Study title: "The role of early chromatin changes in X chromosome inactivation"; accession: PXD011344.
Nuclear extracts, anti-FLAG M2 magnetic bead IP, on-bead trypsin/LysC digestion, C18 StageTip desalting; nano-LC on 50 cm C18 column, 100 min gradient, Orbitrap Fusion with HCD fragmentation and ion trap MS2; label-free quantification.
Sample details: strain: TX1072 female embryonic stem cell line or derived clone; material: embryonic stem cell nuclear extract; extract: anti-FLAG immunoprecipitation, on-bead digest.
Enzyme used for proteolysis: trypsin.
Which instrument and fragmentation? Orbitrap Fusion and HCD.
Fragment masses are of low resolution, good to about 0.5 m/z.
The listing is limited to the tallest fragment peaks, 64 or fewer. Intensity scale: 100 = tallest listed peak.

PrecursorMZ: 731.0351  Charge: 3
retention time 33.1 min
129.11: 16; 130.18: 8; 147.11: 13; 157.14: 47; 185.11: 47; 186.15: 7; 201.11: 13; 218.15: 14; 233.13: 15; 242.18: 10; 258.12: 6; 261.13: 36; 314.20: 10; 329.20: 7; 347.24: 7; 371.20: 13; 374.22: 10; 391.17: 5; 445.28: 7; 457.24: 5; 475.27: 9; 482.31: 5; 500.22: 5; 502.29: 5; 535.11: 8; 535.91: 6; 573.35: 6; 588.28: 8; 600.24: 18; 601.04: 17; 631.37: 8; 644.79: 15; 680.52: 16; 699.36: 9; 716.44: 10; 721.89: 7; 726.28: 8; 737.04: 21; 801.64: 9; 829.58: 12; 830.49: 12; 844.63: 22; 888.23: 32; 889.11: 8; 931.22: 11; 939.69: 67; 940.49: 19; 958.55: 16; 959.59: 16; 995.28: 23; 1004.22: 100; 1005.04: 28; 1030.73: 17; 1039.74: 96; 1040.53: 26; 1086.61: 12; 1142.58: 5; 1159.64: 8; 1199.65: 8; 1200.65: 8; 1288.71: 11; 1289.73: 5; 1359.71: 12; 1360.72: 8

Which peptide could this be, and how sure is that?
IAECSSQLAEEEEKAKNLAK (prob. 0.99)

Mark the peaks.
147.11 → y1 +K
218.15 → y2 +A
445.28 → y4 +NL
1030.73 → y9
1159.64 → y10 +E
1288.71 → y11 +E
1359.71 → y12 +A
680.52 → y12++
737.04 → y13++ +L
844.63 → y15++ +SQ
888.23 → y16++ +S
939.69 → y17++ +C
1004.22 → y18++ +E
1039.74 → y19++ +A
185.11 → b2 +IA
314.20 → b3 +E
931.22 → b17++
129.11 → y1-H2O
201.11 → y2-NH3
1142.58 → y10-NH3
995.28 → y18-H2O++
157.14 → a2
1289.73 → y11 iso1
1360.72 → y12 iso1